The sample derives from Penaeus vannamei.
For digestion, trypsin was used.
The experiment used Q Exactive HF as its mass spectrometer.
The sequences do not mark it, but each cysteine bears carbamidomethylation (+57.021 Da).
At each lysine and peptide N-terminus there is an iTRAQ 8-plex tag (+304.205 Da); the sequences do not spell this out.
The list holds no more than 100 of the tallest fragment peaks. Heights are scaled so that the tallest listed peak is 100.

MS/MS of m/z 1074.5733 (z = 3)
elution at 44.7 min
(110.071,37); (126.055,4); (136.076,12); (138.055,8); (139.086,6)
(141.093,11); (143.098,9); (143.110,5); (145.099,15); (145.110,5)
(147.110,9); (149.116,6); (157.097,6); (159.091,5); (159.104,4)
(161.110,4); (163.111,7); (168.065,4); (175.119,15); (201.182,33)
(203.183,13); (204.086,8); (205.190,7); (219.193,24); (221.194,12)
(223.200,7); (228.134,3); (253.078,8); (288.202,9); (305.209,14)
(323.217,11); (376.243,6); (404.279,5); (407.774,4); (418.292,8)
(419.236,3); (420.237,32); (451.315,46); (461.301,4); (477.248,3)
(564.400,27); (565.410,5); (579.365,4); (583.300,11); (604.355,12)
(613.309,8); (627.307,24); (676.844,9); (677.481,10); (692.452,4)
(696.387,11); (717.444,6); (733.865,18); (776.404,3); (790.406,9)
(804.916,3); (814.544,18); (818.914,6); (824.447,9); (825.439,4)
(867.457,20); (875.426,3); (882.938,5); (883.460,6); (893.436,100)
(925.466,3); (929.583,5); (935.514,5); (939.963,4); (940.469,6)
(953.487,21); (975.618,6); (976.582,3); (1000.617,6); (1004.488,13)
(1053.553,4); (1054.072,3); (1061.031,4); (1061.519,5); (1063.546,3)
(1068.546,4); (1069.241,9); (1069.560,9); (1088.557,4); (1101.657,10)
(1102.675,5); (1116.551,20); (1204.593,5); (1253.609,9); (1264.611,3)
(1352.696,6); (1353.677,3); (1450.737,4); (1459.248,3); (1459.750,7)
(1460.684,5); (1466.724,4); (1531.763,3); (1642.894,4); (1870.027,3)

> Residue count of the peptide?
22 amino acid residues.

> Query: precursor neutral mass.
First m/z − 1.00728, then × 3: 3220.698 Da.

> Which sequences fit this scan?
DYLQEYHVNLGQNEITADHIIK (0.99)

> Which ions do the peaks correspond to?
ion	m/z
imm. H	110.071
imm. Y	136.076
internal NL	228.134
y4 2+	407.774
b1	420.237
y1	451.315
y2	564.400
b2	583.300
b7 2+	627.307
b8 2+	676.844
y3	677.481
b3	696.387
b9 2+	733.865
b10 2+	790.406
y4	814.544
b11 2+	818.914
b4	824.447
b12 2+	882.938
y5	929.583
y14 2+	935.514
b13 2+	939.963
b13 2+ M+1	940.469
b5	953.487
y6	1000.617
b14 2+	1004.488
b15 2+	1061.031
a6	1088.557
y7	1101.657
b6	1116.551
b18 2+	1204.593
b7	1253.609
b19-NH3 2+	1264.611
b8	1352.696
b9	1466.724
y12	1642.894
y14	1870.027

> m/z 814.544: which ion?
The annotation at m/z 814.544 is y4, which stands for the last 4 residues (HIIK), charge 1+.

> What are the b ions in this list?
b1, b2, b3, b4, b5, b6, b7, b8, b9, b10, b11, b12, b13, b14, b15 and b18.